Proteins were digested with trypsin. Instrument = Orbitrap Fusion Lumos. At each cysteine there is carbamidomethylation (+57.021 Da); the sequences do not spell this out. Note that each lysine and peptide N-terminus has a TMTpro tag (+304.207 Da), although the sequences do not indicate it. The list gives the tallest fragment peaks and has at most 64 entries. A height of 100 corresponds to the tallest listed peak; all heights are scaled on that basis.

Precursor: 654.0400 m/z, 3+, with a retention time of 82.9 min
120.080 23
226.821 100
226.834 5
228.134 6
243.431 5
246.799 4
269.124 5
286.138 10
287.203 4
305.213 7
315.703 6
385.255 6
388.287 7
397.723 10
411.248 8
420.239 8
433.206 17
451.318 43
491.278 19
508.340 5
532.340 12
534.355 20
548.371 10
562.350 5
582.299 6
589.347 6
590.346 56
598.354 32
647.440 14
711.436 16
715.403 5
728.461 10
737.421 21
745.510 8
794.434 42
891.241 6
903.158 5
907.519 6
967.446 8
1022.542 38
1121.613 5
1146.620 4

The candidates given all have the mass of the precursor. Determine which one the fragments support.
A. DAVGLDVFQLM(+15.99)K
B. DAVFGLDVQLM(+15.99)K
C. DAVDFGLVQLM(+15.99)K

Answer: B (DAVFGLDVQLM(+15.99)K). Compare the matched b and y ions: 7 for A, 11 for B and 8 for C.

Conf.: 99%
Fragment assignments: 120.08 is immonium F, 228.13 is internal-VQ, 286.14 is internal-GLD, 305.21 is whole tag, 420.24 is b1, 433.21 is internal-FGLD, 451.32 is y1, 491.28 is b2, 534.36 is y2-CH4SO, 562.35 is a3, 590.35 is b3, 598.35 is y2, 647.44 is y3-CH4SO, 711.44 is y3, 737.42 is b4, 794.43 is b5, 907.52 is b6, 1022.54 is b7, 1121.61 is b8